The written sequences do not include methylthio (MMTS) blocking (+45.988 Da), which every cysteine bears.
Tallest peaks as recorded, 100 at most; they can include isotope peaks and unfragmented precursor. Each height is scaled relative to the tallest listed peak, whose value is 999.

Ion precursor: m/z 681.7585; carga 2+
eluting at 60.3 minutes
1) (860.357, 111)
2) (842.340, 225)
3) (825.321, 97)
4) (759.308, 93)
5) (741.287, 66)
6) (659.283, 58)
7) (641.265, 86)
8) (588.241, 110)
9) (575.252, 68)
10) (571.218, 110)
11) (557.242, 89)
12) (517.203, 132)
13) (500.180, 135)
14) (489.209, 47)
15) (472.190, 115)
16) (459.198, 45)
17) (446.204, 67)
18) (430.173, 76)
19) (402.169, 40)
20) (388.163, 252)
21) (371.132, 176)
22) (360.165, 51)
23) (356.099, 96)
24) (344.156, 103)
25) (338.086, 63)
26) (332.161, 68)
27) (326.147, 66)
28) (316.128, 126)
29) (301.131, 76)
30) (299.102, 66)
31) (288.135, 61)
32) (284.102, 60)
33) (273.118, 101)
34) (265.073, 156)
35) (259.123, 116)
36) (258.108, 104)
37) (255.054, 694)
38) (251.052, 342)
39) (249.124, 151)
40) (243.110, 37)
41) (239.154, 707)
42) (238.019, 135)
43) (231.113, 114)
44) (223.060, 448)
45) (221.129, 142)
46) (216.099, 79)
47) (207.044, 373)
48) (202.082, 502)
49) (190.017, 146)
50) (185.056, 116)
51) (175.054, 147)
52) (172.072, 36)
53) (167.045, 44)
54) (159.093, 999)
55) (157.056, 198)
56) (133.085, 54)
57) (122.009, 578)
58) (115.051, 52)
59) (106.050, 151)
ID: SNWEAGNTFTCS
Estimated probability: 99%
Theoretical neutral mass: 1361.5016 Da
Precursor error: +0.6 ppm
Measured neutral mass: 1361.502 Da
Specificity: one end was not made by the enzyme
Assigned peaks: {"106.050": "y1+", "159.093": "imm. W", "185.056": "b2-NH3+", "202.082": "b2+", "243.110": "int AGN", "258.108": "int EAG", "273.118": "int GNT", "338.086": "y3-H2O+", "344.156": "int AGNT", "356.099": "y3+", "360.165": "a3+", "371.132": "b3-NH3+", "388.163": "b3+", "430.173": "int NWE", "489.209": "a4+", "500.180": "b4-NH3+", "517.203": "b4+", "571.218": "b5-NH3+", "588.241": "b5+", "741.287": "b7-H2O+", "759.308": "b7+", "842.340": "b8-H2O+", "860.357": "b8+"}

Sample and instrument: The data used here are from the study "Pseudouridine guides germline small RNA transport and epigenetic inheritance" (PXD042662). Species: Arabidopsis thaliana. Sample details: extract: anti-GFP immunoprecipitation. Enzyme used for proteolysis: trypsin. Recorded on Orbitrap Exploris 480.